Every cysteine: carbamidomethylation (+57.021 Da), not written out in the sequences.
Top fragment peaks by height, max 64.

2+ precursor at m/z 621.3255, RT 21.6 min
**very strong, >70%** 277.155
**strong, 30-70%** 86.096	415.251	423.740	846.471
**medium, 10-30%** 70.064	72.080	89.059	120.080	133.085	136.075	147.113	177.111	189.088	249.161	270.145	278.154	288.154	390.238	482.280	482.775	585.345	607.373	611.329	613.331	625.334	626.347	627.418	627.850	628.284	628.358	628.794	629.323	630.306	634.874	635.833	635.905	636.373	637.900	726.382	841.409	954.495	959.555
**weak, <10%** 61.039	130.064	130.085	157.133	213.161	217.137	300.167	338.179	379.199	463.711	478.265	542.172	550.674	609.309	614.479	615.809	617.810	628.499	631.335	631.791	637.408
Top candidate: TSVIDFTVTMK
Chance of being right: 99%
Other possibilities: none
Chemical formula: C55H92N12O18S; Monoisotopic mass: 1240.6373 Da; Explained intensity: 22%; Bonds covered: 8 of 10; Protein's organism: Equus caballus; Order not shown by the fragments: T1-S2, F6-T7
Peak annotations:
m/z 72.080: V immonium
m/z 86.096: L/I immonium
m/z 120.080: F immonium
m/z 130.085: y(1)-NH3
m/z 147.113: y(1)
m/z 189.088: b(2)
m/z 270.145: b(3)-H2O
m/z 278.154: y(2)
m/z 288.154: b(3)
m/z 379.199: y(3)
m/z 478.265: y(4)
m/z 726.382: y(6)
m/z 841.409: y(7)
m/z 954.495: y(8)

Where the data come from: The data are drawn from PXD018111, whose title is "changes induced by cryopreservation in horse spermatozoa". The sample comes from Equus caballus. The proteins had been digested by trypsin. How were the ions fragmented? By CID.